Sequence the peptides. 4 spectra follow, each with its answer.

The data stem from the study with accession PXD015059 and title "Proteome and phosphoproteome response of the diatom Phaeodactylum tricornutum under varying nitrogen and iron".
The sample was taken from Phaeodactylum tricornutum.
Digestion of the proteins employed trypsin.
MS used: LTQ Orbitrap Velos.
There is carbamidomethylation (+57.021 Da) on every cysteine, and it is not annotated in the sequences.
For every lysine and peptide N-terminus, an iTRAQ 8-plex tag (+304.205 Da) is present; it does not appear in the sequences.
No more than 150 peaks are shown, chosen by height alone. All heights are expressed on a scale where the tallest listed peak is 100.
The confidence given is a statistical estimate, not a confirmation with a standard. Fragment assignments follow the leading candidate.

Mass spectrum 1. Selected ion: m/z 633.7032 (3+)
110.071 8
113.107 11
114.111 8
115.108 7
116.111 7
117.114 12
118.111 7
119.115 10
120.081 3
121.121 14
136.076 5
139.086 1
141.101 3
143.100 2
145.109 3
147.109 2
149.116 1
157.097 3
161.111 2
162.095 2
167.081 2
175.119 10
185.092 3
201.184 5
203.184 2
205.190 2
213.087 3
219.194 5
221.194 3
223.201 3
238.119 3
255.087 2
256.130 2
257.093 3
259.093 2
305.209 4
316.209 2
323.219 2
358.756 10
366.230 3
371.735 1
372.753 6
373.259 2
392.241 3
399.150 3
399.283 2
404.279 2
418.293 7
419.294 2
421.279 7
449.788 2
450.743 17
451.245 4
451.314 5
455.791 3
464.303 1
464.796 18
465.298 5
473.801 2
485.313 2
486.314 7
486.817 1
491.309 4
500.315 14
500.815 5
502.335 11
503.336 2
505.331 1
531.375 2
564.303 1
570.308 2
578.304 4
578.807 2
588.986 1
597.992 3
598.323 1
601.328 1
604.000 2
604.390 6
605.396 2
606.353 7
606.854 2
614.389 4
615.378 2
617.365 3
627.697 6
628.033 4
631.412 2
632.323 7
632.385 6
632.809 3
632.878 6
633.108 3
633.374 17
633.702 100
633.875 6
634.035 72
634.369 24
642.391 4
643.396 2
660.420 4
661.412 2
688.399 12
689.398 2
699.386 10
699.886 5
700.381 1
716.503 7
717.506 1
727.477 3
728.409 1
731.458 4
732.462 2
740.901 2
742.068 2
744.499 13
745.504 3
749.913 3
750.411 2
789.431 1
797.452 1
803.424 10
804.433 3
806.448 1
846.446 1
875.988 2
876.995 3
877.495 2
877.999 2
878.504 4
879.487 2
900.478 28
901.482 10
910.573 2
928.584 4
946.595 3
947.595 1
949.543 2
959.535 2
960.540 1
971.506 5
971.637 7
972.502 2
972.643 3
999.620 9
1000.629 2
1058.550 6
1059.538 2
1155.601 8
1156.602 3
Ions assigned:
| m/z | ion |
|---|---|
| 113.107 | reporter ion |
| 114.111 | reporter ion |
| 115.108 | reporter ion |
| 116.111 | reporter ion |
| 117.114 | reporter ion |
| 118.111 | reporter ion |
| 119.115 | reporter ion |
| 121.121 | reporter ion |
| 157.097 | internal-PS-CO |
| 167.081 | internal-PS-H2O |
| 175.119 | y1 |
| 185.092 | internal-PS |
| 213.087 | internal-PD |
| 238.119 | internal-PSA-H2O |
| 256.130 | internal-PSA |
| 305.209 | intact tag |
| 316.209 | b3++ |
| 372.753 | b4++ |
| 399.150 | internal-PDAD |
| 421.279 | b5++ |
| 450.743 | y8++ |
| 451.245 | y8++ 13C |
| 455.791 | b6-H2O++ |
| 464.796 | b6++ |
| 465.298 | b6++ 13C |
| 485.313 | y4-NH3 |
| 491.309 | b7-H2O++ |
| 500.315 | b7++ |
| 500.815 | b7++ 13C |
| 502.335 | y4 |
| 503.336 | y4 13C |
| 578.304 | y11++ |
| 578.807 | y11++ 13C |
| 606.353 | b9++ |
| 606.854 | b9++ 13C |
| 614.389 | b3-NH3 |
| 617.365 | y5 |
| 627.697 | p-H2O+++ |
| 628.033 | p-H2O+++ 13C |
| 631.412 | b3 |
| 633.702 | p+++ |
| 634.035 | p+++ 13C |
| 634.369 | p+++ 13C2 |
| 688.399 | y6 |
| 689.398 | y6 13C |
| 699.386 | b11++ |
| 699.886 | b11++ 13C |
| 716.503 | a4 |
| 717.506 | a4 13C |
| 727.477 | b4-NH3 |
| 740.901 | b12-H2O++ |
| 744.499 | b4 |
| 745.504 | b4 13C |
| 749.913 | b12++ |
| 750.411 | b12++ 13C |
| 797.452 | b13-H2O++ |
| 803.424 | y7 |
| 804.433 | y7 13C |
| 806.448 | b13++ |
| 900.478 | y8 |
| 901.482 | y8 13C |
| 910.573 | b6-H2O |
| 928.584 | b6 |
| 971.506 | y9 |
| 972.502 | y9 13C |
| 999.620 | b7 |
| 1000.629 | b7 13C |
| 1058.550 | y10 |
| 1155.601 | y11 |
| 1156.602 | y11 13C |
Potential peptides:
- RLGIPSAPDADTLIR - almost certain, 99%

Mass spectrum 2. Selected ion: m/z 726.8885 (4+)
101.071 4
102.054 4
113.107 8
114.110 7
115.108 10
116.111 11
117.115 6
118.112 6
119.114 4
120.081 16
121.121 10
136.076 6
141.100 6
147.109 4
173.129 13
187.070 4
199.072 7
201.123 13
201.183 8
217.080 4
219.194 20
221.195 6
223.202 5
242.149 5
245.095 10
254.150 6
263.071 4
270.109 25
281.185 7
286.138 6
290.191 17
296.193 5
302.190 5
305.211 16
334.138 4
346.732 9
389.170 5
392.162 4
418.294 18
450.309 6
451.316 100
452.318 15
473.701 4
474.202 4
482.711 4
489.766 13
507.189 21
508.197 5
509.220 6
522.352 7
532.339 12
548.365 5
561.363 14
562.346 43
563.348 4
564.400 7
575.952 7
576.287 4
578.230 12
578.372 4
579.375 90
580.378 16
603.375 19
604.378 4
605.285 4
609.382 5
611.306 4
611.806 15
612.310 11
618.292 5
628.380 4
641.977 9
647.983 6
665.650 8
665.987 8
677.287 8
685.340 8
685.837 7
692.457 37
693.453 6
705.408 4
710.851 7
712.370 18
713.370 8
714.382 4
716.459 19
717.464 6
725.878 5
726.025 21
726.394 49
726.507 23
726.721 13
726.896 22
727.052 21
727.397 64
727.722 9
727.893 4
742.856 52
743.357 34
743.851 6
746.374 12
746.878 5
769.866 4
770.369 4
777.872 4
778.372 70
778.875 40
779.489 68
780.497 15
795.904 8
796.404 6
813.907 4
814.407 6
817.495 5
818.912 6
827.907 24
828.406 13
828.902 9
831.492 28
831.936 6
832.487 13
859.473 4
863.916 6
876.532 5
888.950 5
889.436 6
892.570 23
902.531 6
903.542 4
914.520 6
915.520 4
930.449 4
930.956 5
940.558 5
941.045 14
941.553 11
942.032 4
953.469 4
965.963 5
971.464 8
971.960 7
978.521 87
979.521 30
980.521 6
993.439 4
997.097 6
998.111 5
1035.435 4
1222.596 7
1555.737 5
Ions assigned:
| m/z | ion |
|---|---|
| 101.071 | Q immonium |
| 113.107 | reporter ion |
| 114.110 | reporter ion |
| 115.108 | reporter ion |
| 116.111 | reporter ion |
| 117.115 | reporter ion |
| 118.112 | reporter ion |
| 119.114 | reporter ion |
| 121.121 | reporter ion |
| 173.129 | internal-LS-CO |
| 187.070 | internal-DA |
| 199.072 | internal-DT-H2O |
| 201.123 | internal-LS |
| 217.080 | internal-DT |
| 242.149 | internal-LQ |
| 245.095 | internal-M(+15.99)P |
| 263.071 | internal-DM(+15.99) |
| 286.138 | internal-DAV |
| 290.191 | y2++ |
| 305.211 | intact tag |
| 334.138 | internal-FDA |
| 346.732 | y3++ |
| 392.162 | internal-PM(+15.99)F |
| 418.294 | b1 |
| 451.316 | y1 |
| 452.318 | y1 13C |
| 507.189 | internal-PM(+15.99)FD |
| 508.197 | internal-PM(+15.99)FD 13C |
| 532.339 | b2 |
| 561.363 | y2-H2O |
| 562.346 | y2-NH3 |
| 563.348 | y2-NH3 13C |
| 579.375 | y2 |
| 580.378 | y2 13C |
| 603.375 | b3 |
| 604.378 | b3 13C |
| 692.457 | y3 |
| 716.459 | b4 |
| 717.464 | b4 13C |
| 779.489 | y4 |
| 780.497 | y4 13C |
| 831.492 | b5 |
| 892.570 | y5 |
| 914.520 | b6-CH4SO |
| 915.520 | b6-CH4SO 13C |
| 978.521 | b6 |
| 979.521 | b6 13C |
| 980.521 | b6 13C2 |
| 1222.596 | b8 |
| 1555.737 | b11 |
Potential peptides:
- LNALDM(+15.99)PM(+15.99)FDAVADTALSLQK - almost certain, 99%

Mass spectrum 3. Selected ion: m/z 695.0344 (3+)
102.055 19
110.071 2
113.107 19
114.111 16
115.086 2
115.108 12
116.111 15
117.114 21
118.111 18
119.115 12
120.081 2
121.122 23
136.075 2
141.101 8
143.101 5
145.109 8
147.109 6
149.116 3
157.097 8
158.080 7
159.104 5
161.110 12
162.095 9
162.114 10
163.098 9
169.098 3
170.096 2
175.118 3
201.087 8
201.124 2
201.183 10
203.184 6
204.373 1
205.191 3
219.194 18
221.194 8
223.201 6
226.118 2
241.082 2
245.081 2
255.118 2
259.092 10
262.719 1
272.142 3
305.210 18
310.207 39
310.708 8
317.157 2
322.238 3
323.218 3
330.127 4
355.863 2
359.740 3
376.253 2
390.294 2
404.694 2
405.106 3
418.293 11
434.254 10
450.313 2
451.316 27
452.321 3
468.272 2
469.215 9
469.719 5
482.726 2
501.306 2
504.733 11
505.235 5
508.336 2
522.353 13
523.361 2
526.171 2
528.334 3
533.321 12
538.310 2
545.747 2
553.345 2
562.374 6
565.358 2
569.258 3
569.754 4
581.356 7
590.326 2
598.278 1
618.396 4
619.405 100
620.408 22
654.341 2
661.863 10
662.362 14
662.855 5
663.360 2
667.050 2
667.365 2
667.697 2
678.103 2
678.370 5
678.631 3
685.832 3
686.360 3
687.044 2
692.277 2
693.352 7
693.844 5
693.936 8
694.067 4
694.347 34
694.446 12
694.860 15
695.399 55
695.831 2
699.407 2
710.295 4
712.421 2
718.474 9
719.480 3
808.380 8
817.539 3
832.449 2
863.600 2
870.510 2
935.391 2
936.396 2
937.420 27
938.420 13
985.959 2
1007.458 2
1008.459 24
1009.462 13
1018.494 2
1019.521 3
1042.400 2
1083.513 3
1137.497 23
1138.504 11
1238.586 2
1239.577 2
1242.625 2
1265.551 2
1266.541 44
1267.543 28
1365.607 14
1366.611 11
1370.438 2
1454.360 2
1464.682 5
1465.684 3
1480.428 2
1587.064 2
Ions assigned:
| m/z | ion |
|---|---|
| 102.055 | E immonium |
| 113.107 | reporter ion |
| 114.111 | reporter ion |
| 115.108 | reporter ion |
| 116.111 | reporter ion |
| 117.114 | reporter ion |
| 118.111 | reporter ion |
| 119.115 | reporter ion |
| 121.122 | reporter ion |
| 141.101 | internal-PA-CO |
| 169.098 | internal-PA |
| 201.087 | internal-EA |
| 241.082 | internal-EE-H2O |
| 259.092 | internal-EE |
| 305.210 | intact tag |
| 310.207 | y3++ |
| 310.708 | y3++ 13C |
| 330.127 | internal-EAE |
| 359.740 | y4++ |
| 405.106 | internal-CDE |
| 434.254 | b1 |
| 451.316 | y1 |
| 452.321 | y1 13C |
| 522.353 | y2 |
| 523.361 | y2 13C |
| 533.321 | b2 |
| 619.405 | y3 |
| 620.408 | y3 13C |
| 693.352 | b3 |
| 718.474 | y4 |
| 719.480 | y4 13C |
| 808.380 | b4 |
| 817.539 | y5 |
| 937.420 | b5 |
| 938.420 | b5 13C |
| 1008.459 | b6 |
| 1009.462 | b6 13C |
| 1137.497 | b7 |
| 1138.504 | b7 13C |
| 1266.541 | b8 |
| 1267.543 | b8 13C |
| 1365.607 | b9 |
| 1366.611 | b9 13C |
| 1464.682 | b10 |
| 1465.684 | b10 13C |
Potential peptides:
- EVCDEAEEVVPAK - almost certain, 99%

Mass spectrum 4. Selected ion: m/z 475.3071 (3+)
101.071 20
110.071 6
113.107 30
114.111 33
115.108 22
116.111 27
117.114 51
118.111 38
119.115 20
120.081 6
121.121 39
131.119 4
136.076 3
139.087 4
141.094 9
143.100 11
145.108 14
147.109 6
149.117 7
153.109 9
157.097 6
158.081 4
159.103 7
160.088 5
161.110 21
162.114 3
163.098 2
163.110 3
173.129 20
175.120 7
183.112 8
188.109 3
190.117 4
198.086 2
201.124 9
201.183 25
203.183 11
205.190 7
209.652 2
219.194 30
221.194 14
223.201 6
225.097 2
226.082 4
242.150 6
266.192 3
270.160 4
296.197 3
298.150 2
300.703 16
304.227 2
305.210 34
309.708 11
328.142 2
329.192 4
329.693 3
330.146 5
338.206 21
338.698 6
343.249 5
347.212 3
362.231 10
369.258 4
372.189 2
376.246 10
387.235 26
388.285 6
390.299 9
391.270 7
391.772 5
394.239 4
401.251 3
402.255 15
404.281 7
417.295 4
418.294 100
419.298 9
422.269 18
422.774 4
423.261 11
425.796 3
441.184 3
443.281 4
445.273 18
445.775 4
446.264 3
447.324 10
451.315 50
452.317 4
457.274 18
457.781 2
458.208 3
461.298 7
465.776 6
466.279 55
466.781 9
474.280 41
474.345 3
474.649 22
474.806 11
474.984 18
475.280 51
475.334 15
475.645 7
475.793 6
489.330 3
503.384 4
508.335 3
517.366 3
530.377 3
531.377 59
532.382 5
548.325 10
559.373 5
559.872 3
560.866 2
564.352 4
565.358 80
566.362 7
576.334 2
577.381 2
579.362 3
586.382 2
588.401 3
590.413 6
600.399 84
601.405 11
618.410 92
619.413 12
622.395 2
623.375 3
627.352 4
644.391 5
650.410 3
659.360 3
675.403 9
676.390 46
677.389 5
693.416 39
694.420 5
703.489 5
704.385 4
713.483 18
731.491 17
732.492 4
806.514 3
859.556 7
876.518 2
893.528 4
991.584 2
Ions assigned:
| m/z | ion |
|---|---|
| 101.071 | Q immonium |
| 113.107 | reporter ion |
| 114.111 | reporter ion |
| 115.108 | reporter ion |
| 116.111 | reporter ion |
| 117.114 | reporter ion |
| 118.111 | reporter ion |
| 119.115 | reporter ion |
| 121.121 | reporter ion |
| 173.129 | internal-IS-CO |
| 183.112 | internal-IS-H2O |
| 201.124 | internal-IS |
| 242.150 | internal-IQ |
| 305.210 | intact tag |
| 338.698 | y3-NH3++ |
| 347.212 | y3++ |
| 390.299 | a1 |
| 418.294 | b1 |
| 419.298 | b1 13C |
| 451.315 | y1 |
| 452.317 | y1 13C |
| 503.384 | a2 |
| 531.377 | b2 |
| 532.382 | b2 13C |
| 565.358 | y2 |
| 566.362 | y2 13C |
| 590.413 | a3 |
| 600.399 | b3-H2O |
| 601.405 | b3-H2O 13C |
| 618.410 | b3 |
| 619.413 | b3 13C |
| 675.403 | y3-H2O |
| 676.390 | y3-NH3 |
| 677.389 | y3-NH3 13C |
| 693.416 | y3 |
| 694.420 | y3 13C |
| 713.483 | b4-H2O |
| 731.491 | b4 |
| 732.492 | b4 13C |
| 859.556 | b5 |
| 893.528 | y5 |
Potential peptides:
- LISIQNK - almost certain, 99%